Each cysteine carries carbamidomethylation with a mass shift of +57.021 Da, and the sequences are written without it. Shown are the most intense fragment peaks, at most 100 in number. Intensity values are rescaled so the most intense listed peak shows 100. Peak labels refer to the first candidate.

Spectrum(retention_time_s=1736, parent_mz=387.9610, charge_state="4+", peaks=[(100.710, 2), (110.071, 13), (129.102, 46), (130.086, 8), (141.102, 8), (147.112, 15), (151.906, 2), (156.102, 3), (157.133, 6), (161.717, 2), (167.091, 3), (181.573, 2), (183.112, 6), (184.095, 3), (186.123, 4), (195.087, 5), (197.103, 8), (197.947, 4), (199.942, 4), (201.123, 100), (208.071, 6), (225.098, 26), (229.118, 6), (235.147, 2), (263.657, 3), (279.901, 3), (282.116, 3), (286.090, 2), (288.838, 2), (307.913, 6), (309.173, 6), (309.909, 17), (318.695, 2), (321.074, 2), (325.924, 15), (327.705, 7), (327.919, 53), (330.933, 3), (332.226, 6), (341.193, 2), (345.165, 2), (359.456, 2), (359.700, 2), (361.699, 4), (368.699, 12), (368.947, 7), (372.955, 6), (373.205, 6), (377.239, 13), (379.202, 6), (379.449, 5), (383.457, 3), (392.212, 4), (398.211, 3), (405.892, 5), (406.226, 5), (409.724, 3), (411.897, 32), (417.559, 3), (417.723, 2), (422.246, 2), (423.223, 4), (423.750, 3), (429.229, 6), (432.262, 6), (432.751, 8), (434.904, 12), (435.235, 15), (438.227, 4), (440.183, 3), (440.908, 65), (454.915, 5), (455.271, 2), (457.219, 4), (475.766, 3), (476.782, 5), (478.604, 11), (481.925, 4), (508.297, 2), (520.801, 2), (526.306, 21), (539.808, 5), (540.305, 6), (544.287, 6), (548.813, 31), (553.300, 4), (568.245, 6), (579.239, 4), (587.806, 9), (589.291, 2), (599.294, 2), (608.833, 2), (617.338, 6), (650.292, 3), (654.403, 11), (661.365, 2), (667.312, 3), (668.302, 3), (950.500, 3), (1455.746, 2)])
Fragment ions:
201.123,a2
440.908,y13^3
129.102,y1-18
411.897,y12^3
548.813,y11^2
225.098,int(SH)
526.306,y5
147.112,y1
377.239,y7^2
110.071,imm(H)
478.604,y14^3
654.403,y6
197.103,int(SH-28)
432.751,y8-17^2
130.086,y1-17
327.705,y6^2
617.338,y12^2
229.118,b2
540.305,y11-17^2
332.226,y3
309.173,y12^4
539.808,y11-18^2
476.782,y9^2
195.087,int(HG)
186.123,int(KG)
383.457,p-18^4
668.302,b7
650.292,b7-18
167.091,int(HG-28)
330.933,y13^4
263.657,y5^2
235.147,y4^2
608.833,y12-17^2
Sequence: DLSHGSAQVKGHGKK
Confidence: 0.99
Modified residues: none
Chemical formula: C65H109N23O21
Theoretical neutral mass: 1547.8168 Da
Error: -1.3 ppm
Explained intensity: 58%
Bonds covered: 12 of 14
Taxon: Homo sapiens
Measured neutral mass: 1547.815 Da
Order not fixed by the main ion series: G5-S6, G13-K14

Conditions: organism=Homo sapiens. The method of fragmentation was HCD.